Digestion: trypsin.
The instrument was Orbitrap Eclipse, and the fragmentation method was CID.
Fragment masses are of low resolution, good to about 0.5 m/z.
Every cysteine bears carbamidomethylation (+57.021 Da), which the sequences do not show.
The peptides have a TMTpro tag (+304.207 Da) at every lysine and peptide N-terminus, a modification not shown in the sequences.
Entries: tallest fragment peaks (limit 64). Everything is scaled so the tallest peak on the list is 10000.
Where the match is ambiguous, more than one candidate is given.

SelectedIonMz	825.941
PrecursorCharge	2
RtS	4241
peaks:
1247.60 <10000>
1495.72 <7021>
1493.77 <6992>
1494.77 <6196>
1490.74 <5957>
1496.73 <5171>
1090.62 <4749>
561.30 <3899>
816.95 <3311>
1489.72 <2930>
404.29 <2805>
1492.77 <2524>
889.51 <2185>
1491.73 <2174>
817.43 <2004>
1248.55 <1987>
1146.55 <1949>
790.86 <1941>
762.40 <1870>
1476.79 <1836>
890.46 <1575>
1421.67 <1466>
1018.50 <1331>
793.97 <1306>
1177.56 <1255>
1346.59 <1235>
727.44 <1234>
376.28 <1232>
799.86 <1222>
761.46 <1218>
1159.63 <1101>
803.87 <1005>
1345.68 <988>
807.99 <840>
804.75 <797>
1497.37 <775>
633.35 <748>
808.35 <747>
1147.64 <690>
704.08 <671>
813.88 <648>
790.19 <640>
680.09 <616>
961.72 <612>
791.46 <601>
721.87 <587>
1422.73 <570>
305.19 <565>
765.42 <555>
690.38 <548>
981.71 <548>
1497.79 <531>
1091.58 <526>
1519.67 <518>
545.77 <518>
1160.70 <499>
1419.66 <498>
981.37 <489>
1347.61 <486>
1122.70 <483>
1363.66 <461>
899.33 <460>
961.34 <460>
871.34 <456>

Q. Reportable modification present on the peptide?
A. The answer is no.

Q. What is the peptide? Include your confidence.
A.
#1 VTQEQAESWLR (99%)

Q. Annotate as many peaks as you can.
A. 376.28 a1; 404.29 b1; 561.30 y4; 633.35 b3; 690.38 y5; 761.46 y6; 762.40 b4; 816.95 p-H2O 2+; 889.51 y7; 961.72 b6; 1018.50 y8; 1090.62 b7; 1091.58 b7 M+1; 1146.55 y9; 1147.64 y9 M+1; 1159.63 b8-H2O; 1177.56 b8; 1247.60 y10; 1248.55 y10 M+1; 1345.68 b9-H2O; 1346.59 b9-NH3; 1347.61 b9-NH3 M+1; 1363.66 b9; 1476.79 b10

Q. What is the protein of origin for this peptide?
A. Glycosyl hydrolase (KY5_7386, A0A291QLP8), residues 165 to 175.

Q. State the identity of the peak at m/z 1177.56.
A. m/z 1177.56 = b8; the first 8 residues (VTQEQAES), charge 1+.